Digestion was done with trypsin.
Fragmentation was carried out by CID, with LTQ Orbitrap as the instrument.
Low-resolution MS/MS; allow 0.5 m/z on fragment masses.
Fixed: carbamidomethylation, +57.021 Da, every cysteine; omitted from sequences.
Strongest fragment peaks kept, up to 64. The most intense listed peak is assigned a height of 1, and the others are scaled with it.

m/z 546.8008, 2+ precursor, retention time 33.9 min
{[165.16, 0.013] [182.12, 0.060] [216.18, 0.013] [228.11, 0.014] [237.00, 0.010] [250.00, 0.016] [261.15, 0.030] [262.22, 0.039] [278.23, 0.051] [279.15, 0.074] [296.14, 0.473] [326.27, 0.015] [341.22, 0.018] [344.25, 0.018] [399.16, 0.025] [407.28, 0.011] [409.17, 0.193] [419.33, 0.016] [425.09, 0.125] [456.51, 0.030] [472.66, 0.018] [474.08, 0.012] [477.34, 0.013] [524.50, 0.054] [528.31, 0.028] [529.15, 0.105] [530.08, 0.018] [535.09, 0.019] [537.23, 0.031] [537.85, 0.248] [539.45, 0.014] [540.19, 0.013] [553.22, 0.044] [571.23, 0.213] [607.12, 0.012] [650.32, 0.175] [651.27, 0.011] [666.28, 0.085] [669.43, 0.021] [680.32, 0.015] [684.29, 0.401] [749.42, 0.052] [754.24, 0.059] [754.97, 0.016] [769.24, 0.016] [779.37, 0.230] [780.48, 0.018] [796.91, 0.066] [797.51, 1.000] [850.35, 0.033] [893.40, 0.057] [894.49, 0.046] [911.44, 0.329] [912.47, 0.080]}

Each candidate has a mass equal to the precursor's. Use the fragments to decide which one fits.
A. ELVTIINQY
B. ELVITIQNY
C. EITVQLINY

(C)
Matches among the b and y ions: 6 for A, 7 for B and 11 for C.

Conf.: secure, 99%
Peak identities:
* 182.12 = y1
* 296.14 = y2
* 409.17 = y3
* 650.32 = y5
* 749.42 = y6
* 850.35 = y7
* 571.23 = b5
* 684.29 = b6
* 797.51 = b7
* 911.44 = b8
* 279.15 = y2-NH3
* 425.09 = b4-H2O
* 553.22 = b5-H2O
* 666.28 = b6-H2O
* 779.37 = b7-H2O
* 893.40 = b8-H2O
* 537.85 = precursor-H2O^2+
* 651.27 = y5 isotope
* 912.47 = b8 isotope